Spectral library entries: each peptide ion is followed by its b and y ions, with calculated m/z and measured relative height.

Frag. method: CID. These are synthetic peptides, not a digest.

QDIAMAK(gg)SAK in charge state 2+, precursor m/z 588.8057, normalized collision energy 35
218.150 4 y2
244.093 12 b2
305.182 27 y3
357.177 19 b3
375.202 2 y6++
410.721 84 y7++
428.214 7 b4
467.263 17 y8++
515.753 5 b9++
524.776 4 y9++
547.320 45 y4
559.254 7 b5
618.357 100 y5
630.292 4 b6
749.397 62 y6
820.435 58 y7
872.429 7 b7
933.519 19 y8
959.461 2 b8
1030.499 6 b9
1048.546 2 y9

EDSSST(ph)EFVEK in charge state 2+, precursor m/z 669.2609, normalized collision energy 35
245.077 3 b2
276.155 20 y2
332.109 1 b3
375.224 23 y3
419.141 1 b4
460.194 2 y7++
503.710 8 y8++
506.173 3 b5
522.292 28 y4
547.226 21 y9++
604.740 5 y10++
651.335 100 y5
816.229 2 b7
832.349 13 y6
919.381 16 y7
963.298 2 b8
1006.413 9 y8
1062.366 1 b9
1093.445 8 y9
1191.409 2 b10

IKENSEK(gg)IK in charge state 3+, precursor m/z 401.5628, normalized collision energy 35
147.113 12 y1
242.186 13 b2
243.140 4 b4++
251.671 5 y3++
260.197 28 y2
286.656 6 b5++
316.192 4 y4++
351.177 21 b6++
359.708 11 y5++
371.229 10 b3
416.730 2 y6++
472.246 33 b7++
481.251 15 y7++
485.272 10 b4
502.335 71 y3
528.788 15 b8++
545.299 100 y8++
572.304 7 b5
631.377 11 y4
701.346 4 b6
718.409 2 y5
943.484 1 b7

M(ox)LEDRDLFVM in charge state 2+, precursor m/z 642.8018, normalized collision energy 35
249.127 11 y2
261.127 1 b2
396.195 3 y3
505.196 2 b4
509.279 5 y4
512.742 2 y8++
518.742 40 b8++
568.276 100 b9++
569.284 1 y9++
624.306 7 y5
661.297 1 b5
776.324 1 b6
889.408 12 b7
895.434 1 y7
1024.477 2 y8
1036.477 38 b8
1135.545 9 b9

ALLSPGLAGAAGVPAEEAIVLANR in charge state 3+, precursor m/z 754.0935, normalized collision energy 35
289.162 26 y2
298.213 10 b3
343.221 6 y6++
360.199 69 y3
378.740 2 y7++
385.245 14 b4
443.261 4 y8++
473.283 71 y4
482.297 2 b5
507.783 2 y9++
539.319 14 b6
543.301 2 y10++
572.352 69 y5
591.828 84 y11++
641.362 27 y12++
652.403 18 b7
669.872 18 y13++
685.436 39 y6
705.391 16 y14++
723.440 37 b8
740.910 14 y15++
769.420 6 y16++
780.461 8 b9
804.939 20 y17++
851.499 26 b10
861.481 12 y18++
885.515 12 y8
889.992 2 y19++
922.536 22 b11
938.518 90 y20++
979.557 31 b12
982.034 26 y21++
1014.558 20 y9
1038.576 33 y22++
1078.625 100 b13
1085.595 6 y10
1182.648 45 y11
1246.715 4 b15
1281.716 2 y12
1575.838 4 b18

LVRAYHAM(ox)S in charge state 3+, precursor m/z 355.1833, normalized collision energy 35
106.050 3 y1
185.134 6 b3++
213.160 3 b2
370.714 8 b6++
406.232 17 b7++
426.195 22 y7++
475.729 19 y8++
479.750 100 b8++

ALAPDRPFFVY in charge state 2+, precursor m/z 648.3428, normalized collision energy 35
256.166 5 b3
281.150 6 y2
428.218 1 y3
508.272 9 b9++
520.764 45 y8++
556.282 100 y9++
557.806 86 b10++
624.346 4 b6
672.339 3 y5
828.440 2 y6
868.468 4 b8
1015.536 20 b9
1040.520 31 y8
1111.557 8 y9
1114.604 15 b10

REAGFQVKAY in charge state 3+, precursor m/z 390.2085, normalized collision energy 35
182.081 14 y1
240.644 6 y4++
253.118 3 y2
281.143 21 b5++
286.151 12 b2
304.674 34 y5++
345.172 69 b6++
357.188 3 b3
378.208 13 y6++
381.213 35 y3
414.210 47 b4
458.754 4 b8++
480.282 100 y4
494.272 27 b9++
561.278 45 b5
608.340 28 y5
689.337 6 b6
788.405 1 b7

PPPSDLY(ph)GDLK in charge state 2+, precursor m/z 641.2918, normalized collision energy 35
195.113 1 b2
260.197 35 y2
379.198 2 b4
432.245 3 y4
494.225 12 b5
544.239 34 y9++
592.765 100 y10++
607.309 2 b6
675.275 3 y5
788.359 13 y6
850.338 2 b7
903.386 7 y7
907.360 3 b8
990.418 4 y8
1022.387 77 b9
1087.471 24 y9
1135.471 8 b10
1184.523 3 y10

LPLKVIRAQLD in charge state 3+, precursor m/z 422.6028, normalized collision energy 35
134.045 8 y1
211.144 4 b2
226.665 1 b4++
247.129 3 y2
276.199 1 b5++
324.228 3 b3
332.741 3 b6++
358.208 2 y6++
375.187 6 y3
407.743 12 y7++
410.792 10 b7++
446.225 5 y4
452.323 2 b4
471.790 3 y8++
510.340 35 b9++
528.332 22 y9++
551.392 2 b5
566.882 100 b10++
576.859 73 y10++

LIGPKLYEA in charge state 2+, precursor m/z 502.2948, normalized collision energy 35
219.098 3 y2
227.175 29 b2
284.197 4 b3
382.161 3 y3
389.211 2 y7++
393.250 1 b7++
445.753 3 y8++
457.771 54 b8++
622.429 3 b6
623.340 2 y5
720.393 6 y6
777.414 100 y7
785.492 16 b7
890.498 1 y8
914.535 23 b8